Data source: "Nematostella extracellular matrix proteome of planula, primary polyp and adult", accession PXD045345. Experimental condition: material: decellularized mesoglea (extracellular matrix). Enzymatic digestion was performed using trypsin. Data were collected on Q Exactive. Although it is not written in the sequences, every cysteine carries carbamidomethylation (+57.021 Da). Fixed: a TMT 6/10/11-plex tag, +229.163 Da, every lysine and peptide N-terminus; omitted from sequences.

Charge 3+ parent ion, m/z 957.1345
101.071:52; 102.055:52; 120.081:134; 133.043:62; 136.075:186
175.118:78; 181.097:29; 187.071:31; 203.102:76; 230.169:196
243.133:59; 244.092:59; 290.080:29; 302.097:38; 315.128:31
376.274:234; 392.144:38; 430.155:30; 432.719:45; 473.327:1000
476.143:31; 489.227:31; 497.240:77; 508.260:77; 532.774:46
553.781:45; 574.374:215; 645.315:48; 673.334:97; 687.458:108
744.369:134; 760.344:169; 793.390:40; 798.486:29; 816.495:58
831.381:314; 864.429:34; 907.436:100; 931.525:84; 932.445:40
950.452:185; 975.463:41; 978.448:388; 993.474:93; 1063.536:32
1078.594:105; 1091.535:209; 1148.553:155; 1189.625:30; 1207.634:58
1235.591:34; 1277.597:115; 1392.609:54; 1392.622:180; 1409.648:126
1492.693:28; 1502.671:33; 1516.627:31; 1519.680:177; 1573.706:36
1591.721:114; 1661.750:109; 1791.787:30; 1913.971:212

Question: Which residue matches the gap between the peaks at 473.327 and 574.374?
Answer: The peaks are 101.047 apart, matching threonine (T) with residue mass 101.048.

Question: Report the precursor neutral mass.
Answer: The value is 2868.382 Da, the product of (m/z − 1.00728) and 3.

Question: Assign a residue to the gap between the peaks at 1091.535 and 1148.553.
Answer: The residue mass of glycine (G) is 57.021, which matches the gap of 57.018.

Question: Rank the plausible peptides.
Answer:
#1 YDHDAFLGEDQAAEFDELTPK (confidence 99%)

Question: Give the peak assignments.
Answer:
ion	m/z
immonium Q	101.071
immonium E	102.055
immonium F	120.081
immonium Y	136.075
internal DA	187.071
tag ion	230.169
internal EL	243.133
internal DQ	244.092
internal GED	302.097
internal DQA	315.128
y(1)	376.274
internal EFD	392.144
internal GEDQ	430.155
y(2)	473.327
b(2)	508.260
y(3)	574.374
b(3)	645.315
y(4)	687.458
b(4)	760.344
y(5)-H2O	798.486
y(5)	816.495
b(5)	831.381
y(6)	931.525
a(6)	950.452
b(6)	978.448
a(7)	1063.536
y(7)	1078.594
b(7)	1091.535
b(8)	1148.553
y(8)-H2O	1189.625
y(8)	1207.634
b(9)	1277.597
b(10)	1392.622
b(11)-H2O	1502.671
b(12)-H2O	1573.706
b(12)	1591.721
b(14)	1791.787